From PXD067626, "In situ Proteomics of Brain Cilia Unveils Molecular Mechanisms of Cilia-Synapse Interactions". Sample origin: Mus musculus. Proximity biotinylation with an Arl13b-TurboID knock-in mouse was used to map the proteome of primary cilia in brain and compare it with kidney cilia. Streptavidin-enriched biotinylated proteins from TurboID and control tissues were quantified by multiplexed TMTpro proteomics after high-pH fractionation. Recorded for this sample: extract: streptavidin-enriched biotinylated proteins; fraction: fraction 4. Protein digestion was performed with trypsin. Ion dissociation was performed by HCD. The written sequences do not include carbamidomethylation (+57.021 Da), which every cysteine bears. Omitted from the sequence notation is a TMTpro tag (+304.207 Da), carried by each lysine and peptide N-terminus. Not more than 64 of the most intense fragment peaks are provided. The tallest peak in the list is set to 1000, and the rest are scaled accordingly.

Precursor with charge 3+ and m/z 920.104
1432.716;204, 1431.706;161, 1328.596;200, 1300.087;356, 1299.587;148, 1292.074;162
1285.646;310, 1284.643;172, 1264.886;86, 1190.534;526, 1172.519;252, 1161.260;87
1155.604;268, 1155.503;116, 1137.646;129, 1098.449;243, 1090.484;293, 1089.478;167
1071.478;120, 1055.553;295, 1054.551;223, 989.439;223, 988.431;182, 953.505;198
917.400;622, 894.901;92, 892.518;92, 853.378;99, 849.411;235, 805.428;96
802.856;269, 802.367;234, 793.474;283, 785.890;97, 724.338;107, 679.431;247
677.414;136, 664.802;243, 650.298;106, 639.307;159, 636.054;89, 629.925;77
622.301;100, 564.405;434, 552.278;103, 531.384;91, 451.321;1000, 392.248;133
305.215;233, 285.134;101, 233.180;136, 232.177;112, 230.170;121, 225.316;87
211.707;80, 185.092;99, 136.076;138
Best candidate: SCSYDATTHFETTCNDIK
Probability: 99%
PTMs: only the fixed ones | Formula: C104[13C]14H182N26[15N]4O41S2 | Explained intensity: 56% | Bonds covered: 17 of 17 | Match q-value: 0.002 | From protein: Rab GDP dissociation inhibitor alpha (Gdi1, P50396) | Position in protein: 401-418 | Protein's organism: Mus musculus | Neutral mass: 2757.290 Da | Specificity: one end was not made by the enzyme | Residues the ladder does not order: none
Identified fragments: imm(Y) 136.076; int HF 285.134; intact tag 305.215; b1 392.248; y1 451.321; b2 552.278; y2 564.405; b3 639.307; y3 679.431; y4 793.474; b4 802.367; b5 917.400; y5 953.505; b6 988.431; b6 isotope 989.439; y6 1054.551; b7-H2O 1071.478; b7 1089.478; y7 1155.604; b8-H2O 1172.519; b8 1190.534; y8 1284.643; y9 1431.706; y9 isotope 1432.716